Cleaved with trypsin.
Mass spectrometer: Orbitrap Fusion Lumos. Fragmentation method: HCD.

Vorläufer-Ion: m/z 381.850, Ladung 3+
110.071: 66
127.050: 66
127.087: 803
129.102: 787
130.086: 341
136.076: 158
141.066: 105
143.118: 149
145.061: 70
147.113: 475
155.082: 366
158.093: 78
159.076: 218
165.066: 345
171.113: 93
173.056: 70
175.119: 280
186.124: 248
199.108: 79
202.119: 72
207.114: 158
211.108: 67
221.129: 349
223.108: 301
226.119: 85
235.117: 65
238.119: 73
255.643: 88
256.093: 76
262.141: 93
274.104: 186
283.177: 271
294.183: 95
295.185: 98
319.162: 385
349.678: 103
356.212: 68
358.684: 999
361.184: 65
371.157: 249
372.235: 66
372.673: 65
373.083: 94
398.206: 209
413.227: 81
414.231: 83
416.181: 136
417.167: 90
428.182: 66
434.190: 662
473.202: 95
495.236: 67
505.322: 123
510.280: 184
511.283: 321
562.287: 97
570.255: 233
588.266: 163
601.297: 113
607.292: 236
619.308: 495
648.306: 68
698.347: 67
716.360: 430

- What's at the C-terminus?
  It is lysine (K).

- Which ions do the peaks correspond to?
  147.113 [y1]; 262.141 [y2]; 319.162 [y3]; 434.190 [y4]; 562.287 [y5]; 619.308 [y6]; 716.360 [y7]; 358.684 [y7^2]; 495.236 [y10^2]; 155.082 [b2]; 428.182 [b5]; 129.102 [y1-H2O]; 130.086 [y1-NH3]; 416.181 [y4-H2O]; 417.167 [y4-NH3]; 601.297 [y6-H2O]; 698.347 [y7-H2O]; 349.678 [y7-H2O^2]; 238.119 [b3-H2O]; 127.087 [a2]; 141.066 [internal TG-H2O]; 145.061 [internal GD-CO]; 159.076 [internal TG]; 171.113 [internal PT-CO]; 173.056 [internal GD]; 186.124 [internal GK]; 199.108 [internal PT]; 256.093 [internal TGD-H2O]; 274.104 [internal TGD]; 283.177 [internal PGK]; 371.157 [internal PTGD]; 398.206 [internal DPGK]; 570.255 [internal PGKN[Deamidated]GD]

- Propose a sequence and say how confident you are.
    GPTGDPGKN[Deamidated]GDK, confident

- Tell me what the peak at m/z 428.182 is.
  m/z 428.182 is identified as b5, representing the first 5 residues (GPTGD), charge 1+.